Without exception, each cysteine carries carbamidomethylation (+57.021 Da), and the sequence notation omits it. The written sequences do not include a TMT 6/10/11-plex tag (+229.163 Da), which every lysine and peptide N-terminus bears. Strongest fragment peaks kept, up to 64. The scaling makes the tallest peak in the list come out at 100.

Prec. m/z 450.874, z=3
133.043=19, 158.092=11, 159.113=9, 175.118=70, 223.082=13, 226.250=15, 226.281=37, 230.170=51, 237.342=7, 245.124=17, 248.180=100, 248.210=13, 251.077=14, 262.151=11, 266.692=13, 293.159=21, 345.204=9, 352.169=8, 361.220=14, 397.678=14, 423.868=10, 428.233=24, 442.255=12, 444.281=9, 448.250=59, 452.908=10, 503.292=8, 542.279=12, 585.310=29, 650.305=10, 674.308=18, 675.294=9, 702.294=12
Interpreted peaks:
mz,ion
175.118,y1
262.151,y2
361.220,y3
448.250,y4
585.310,y5
293.159,y5^2
158.092,y1-NH3
245.124,y2-NH3
428.233,b2-CH4SO
542.279,b3-CH4SO
133.043,Imm-C(cam)
230.170,intact tag
Peptide call: M[+15.9949]DNCHSVSR - high, 99%
Modified residues: oxidation on M1
Formula: C49[13C]4H88N17[15N]O19S2
Bonds covered: 5 of 8
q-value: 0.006
From protein: Histone-lysine N-methyltransferase 2A (KMT2A, Q03164)
Observed mass: 1349.600 Da
Order not fixed by the main ion series: M1-C4

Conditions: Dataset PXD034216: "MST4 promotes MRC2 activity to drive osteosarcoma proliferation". Sample source (organism): Homo sapiens. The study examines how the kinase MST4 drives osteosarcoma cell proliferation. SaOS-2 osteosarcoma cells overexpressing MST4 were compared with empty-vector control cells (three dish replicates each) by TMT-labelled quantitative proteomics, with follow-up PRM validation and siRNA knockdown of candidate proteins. Sample details: strain: SaOS-2; material: osteosarcoma cells; tmt mix: MST4 overexpression and empty vector control, three replicates each. Proteolysis: trypsin. Note that the data were acquired on Orbitrap Fusion with HCD fragmentation.